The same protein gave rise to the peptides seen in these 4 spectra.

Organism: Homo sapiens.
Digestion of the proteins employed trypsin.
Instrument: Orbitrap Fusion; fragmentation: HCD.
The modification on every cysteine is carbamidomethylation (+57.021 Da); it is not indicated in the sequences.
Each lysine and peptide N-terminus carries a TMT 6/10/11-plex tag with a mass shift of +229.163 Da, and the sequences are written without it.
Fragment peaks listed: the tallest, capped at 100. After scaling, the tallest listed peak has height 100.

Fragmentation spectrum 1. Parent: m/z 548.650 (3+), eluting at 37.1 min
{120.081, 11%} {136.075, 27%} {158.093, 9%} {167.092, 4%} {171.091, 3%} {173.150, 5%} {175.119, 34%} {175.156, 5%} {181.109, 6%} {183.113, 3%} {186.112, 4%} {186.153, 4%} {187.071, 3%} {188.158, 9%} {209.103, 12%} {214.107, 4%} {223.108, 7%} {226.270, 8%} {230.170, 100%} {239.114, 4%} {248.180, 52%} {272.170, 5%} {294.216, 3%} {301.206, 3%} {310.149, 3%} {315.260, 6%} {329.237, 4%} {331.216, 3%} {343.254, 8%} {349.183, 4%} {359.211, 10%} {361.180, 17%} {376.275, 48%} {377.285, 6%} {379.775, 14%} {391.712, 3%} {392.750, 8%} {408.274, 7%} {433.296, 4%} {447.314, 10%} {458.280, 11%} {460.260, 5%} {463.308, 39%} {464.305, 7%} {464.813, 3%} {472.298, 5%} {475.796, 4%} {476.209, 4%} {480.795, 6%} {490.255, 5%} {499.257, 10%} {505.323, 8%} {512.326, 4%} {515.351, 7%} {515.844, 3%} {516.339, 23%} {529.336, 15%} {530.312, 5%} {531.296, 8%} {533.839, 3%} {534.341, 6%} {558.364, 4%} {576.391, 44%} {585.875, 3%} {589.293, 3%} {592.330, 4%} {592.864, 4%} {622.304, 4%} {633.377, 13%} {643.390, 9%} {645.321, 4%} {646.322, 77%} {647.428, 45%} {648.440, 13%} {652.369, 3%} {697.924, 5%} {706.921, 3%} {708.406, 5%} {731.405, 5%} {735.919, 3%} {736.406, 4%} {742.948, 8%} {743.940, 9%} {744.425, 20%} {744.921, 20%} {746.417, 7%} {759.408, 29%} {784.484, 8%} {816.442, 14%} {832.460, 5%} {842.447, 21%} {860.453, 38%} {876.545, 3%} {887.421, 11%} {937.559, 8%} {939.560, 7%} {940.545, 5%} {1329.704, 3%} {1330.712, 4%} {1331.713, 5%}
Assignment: ETADITHALSK
Posterior probability: 99%
Competing matches: nothing close
Peak assignments: cleaved tag at 230.170, b4 at 646.322, y1 at 376.275, y4 at 647.428, y3 at 576.391, y2 at 463.308, b6 at 860.453, b5 at 759.408, b6-H2O at 842.447, b1 at 359.211, b7++ at 499.257, y5++ at 392.750, b3 at 531.296, y5 at 784.484, a6 at 832.460, b2 at 460.260, b7-H2O++ at 490.255, a1 at 331.216, internal-THA at 310.149

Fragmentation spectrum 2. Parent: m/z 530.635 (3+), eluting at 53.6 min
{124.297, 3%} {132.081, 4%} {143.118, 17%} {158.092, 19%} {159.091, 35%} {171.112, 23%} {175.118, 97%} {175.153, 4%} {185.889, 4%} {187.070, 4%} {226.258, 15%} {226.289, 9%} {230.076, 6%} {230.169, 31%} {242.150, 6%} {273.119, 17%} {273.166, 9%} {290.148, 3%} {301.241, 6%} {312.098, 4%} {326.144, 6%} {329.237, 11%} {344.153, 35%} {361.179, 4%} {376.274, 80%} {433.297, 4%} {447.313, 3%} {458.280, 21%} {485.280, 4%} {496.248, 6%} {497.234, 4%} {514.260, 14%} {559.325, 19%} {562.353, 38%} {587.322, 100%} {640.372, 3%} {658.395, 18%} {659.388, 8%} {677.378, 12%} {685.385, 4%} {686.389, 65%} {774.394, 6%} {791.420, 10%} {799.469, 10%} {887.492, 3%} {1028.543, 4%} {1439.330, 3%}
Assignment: VEEVLNDWK
Posterior probability: 99%
Competing matches: nothing close
Peak assignments: b3 at 587.322, y1 at 376.274, b4 at 686.389, y2 at 562.353, immonium W at 159.091, cleaved tag at 230.169, b2 at 458.280, a3 at 559.325, a4 at 658.395, y3 at 677.378, b1 at 329.237, b5 at 799.469, y4 at 791.420, y2-NH3++ at 273.166, y4-NH3 at 774.394, a1 at 301.241, internal-ND at 230.076, b7 at 1028.543

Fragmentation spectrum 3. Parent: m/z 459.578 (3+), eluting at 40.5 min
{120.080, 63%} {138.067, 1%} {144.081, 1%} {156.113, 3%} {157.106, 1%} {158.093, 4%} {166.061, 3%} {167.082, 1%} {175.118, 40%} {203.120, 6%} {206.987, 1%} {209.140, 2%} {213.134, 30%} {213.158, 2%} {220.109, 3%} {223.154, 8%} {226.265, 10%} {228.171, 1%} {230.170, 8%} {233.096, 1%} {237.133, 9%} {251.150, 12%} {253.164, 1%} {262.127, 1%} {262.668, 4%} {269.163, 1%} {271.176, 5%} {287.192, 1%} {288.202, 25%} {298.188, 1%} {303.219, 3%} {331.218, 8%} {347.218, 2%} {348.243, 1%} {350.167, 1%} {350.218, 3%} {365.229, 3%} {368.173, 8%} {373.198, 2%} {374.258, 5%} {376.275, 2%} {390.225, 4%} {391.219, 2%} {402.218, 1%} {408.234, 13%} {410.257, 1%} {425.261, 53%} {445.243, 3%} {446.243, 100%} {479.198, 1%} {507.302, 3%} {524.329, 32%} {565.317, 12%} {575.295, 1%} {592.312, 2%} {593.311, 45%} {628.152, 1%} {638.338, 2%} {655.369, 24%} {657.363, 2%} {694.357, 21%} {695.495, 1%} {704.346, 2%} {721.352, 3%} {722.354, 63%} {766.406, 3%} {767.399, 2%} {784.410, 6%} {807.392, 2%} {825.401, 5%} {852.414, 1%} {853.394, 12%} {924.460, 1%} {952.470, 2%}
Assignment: TDFEMVHLR
Posterior probability: 99%
Competing matches: nothing close
Peak assignments: b2 at 446.243, b4 at 722.354, immonium F at 120.080, y3 at 425.261, b3 at 593.311, y1 at 175.118, y4 at 524.329, y3++ at 213.134, y2 at 288.202, y5 at 655.369, a4 at 694.357, y3-NH3 at 408.234, b5 at 853.394, a3 at 565.317, internal-HL at 251.150, internal-VH at 237.133, internal-MVH at 368.173, internal-HL-CO at 223.154, cleaved tag at 230.170, b1 at 331.218, y6 at 784.410, a5 at 825.401, y2-NH3 at 271.176, y4++ at 262.668, y1-NH3 at 158.093, internal-VHL at 350.218, y4-NH3 at 507.302, y6-H2O at 766.406, a1 at 303.219, b4-H2O at 704.346, y5-NH3 at 638.338, internal-VH-CO at 209.140, b6 at 952.470, b3-H2O at 575.295, y1-H2O at 157.106

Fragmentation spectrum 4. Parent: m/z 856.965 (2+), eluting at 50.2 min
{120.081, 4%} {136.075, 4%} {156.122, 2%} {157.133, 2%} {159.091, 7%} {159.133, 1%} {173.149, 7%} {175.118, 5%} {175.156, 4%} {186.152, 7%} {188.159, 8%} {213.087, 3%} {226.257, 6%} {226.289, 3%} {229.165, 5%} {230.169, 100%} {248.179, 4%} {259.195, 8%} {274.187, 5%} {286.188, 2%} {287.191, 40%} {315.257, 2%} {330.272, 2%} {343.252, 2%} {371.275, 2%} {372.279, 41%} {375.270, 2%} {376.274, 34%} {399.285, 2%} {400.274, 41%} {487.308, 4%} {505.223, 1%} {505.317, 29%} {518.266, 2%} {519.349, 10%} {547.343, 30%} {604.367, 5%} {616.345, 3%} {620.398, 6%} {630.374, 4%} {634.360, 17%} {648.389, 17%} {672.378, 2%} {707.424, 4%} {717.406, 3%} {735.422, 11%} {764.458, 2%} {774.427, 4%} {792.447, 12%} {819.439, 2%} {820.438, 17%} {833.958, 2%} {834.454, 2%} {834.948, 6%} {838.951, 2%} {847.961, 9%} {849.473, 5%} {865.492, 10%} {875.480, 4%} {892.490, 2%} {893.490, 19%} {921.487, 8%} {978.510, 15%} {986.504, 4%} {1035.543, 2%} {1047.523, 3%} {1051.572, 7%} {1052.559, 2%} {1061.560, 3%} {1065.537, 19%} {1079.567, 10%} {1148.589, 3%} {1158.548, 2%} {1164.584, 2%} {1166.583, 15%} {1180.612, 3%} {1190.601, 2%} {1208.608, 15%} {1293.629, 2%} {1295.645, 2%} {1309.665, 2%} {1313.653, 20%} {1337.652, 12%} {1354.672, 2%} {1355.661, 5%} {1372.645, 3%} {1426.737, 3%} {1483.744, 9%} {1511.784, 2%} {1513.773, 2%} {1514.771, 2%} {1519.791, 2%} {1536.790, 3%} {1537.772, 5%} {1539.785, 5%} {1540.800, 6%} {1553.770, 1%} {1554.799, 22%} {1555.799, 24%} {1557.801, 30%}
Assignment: GIFTSGTWEEK
Posterior probability: 99%
Competing matches: nothing close
Peak assignments: cleaved tag at 230.169, b2 at 400.274, a2 at 372.279, b1 at 287.191, y1 at 376.274, b3 at 547.343, y2 at 505.317, y9 at 1313.653, b7 at 893.490, y7 at 1065.537, y4 at 820.438, y3 at 634.360, b4 at 648.389, y8 at 1166.583, y6 at 978.510, b9 at 1208.608, b6 at 792.447, b10 at 1337.652, b5 at 735.422, a3 at 519.349, a7 at 865.492, b8 at 1079.567, precursor-H2O++ at 847.961, a1 at 259.195, y5 at 921.487, immonium W at 159.091, a8 at 1051.572, a4 at 620.398, immonium F at 120.081, y2-H2O at 487.308, a5 at 707.424, b7-H2O at 875.480, b6-H2O at 774.427, b4-H2O at 630.374, y10 at 1426.737, y3-H2O at 616.345, a9 at 1180.612, b5-H2O at 717.406, b8-H2O at 1061.560, y7-H2O at 1047.523, a10 at 1309.665, b9-H2O at 1190.601, y9-H2O at 1295.645

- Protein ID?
  Rab3 GTPase-activating protein catalytic subunit (RAB3GAP1, Q15042).

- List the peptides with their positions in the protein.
  VEEVLNDWK (30-38), GIFTSGTWEEK (51-61), TDFEMVHLR (188-196), ETADITHALSK (356-366).

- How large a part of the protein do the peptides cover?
  40 of 981 amino acid residues (4%).